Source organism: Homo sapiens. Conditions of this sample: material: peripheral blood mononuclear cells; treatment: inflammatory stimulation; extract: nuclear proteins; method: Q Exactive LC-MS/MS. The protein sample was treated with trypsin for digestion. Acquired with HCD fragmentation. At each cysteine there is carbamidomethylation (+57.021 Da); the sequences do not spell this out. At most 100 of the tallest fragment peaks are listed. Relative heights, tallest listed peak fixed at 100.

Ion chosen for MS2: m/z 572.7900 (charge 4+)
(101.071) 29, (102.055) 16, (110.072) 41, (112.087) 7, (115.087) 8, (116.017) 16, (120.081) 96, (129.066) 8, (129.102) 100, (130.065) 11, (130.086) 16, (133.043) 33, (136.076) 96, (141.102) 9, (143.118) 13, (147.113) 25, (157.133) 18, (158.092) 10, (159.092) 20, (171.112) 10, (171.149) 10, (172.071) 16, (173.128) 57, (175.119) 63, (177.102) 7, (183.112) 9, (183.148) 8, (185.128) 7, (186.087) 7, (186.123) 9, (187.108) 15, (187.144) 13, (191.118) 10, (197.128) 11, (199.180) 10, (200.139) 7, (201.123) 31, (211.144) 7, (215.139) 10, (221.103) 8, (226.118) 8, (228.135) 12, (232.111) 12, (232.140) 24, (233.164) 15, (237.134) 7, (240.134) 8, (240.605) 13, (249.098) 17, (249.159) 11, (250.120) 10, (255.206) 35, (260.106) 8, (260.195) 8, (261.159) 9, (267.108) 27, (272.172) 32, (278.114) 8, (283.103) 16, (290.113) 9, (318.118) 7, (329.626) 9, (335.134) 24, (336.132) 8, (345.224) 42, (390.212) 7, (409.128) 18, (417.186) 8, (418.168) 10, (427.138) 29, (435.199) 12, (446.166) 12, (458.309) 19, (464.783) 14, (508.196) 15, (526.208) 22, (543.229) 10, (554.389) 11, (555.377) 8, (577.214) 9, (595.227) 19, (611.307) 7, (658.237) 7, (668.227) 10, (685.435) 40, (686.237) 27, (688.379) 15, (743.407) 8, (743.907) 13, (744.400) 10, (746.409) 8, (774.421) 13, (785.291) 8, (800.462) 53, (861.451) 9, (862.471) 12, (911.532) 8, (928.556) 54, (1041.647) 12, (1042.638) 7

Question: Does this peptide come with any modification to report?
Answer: Nope.

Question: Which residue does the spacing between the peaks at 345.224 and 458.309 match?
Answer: The residue matching the gap of 113.085 is leucine or isoleucine (L/I), residue mass 113.084.

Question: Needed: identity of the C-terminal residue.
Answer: It is arginine (R).

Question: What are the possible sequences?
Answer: EHCVCVQGNYIKDLNILGR
Conf.: high
Alternative assignments: none

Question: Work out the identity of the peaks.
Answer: y1 (175.119); y2 (232.140); y3 (345.224); y4 (458.309); y6 (685.435); y7 (800.462); y8 (928.556); y8++ (464.783); y9 (1041.647); b2 (267.108); b3 (427.138); b4 (526.208); b5 (686.237); y1-NH3 (158.092); y8-NH3 (911.532); y13-H2O++ (743.407); y13-NH3++ (743.907); b2-H2O (249.098); b3-H2O (409.128); b4-H2O (508.196); b5-H2O (668.227); a1 (102.055); int GNY (335.134); immonium Q (101.071); immonium H (110.072); immonium R-NH3 (112.087); immonium C(cam) (133.043); immonium Y (136.076)

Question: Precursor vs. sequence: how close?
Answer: Since the calculated m/z is 572.7873, the error works out to +4.7 ppm.

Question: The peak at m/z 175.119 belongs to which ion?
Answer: The ion observed at m/z 175.119 is y1. It represents the last residue (R), charge 1+.

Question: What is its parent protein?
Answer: CTD small phosphatase-like protein 2 (CTDSPL2, Q05D32), residues 377 to 395.

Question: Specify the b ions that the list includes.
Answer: b2, b3, b4 and b5.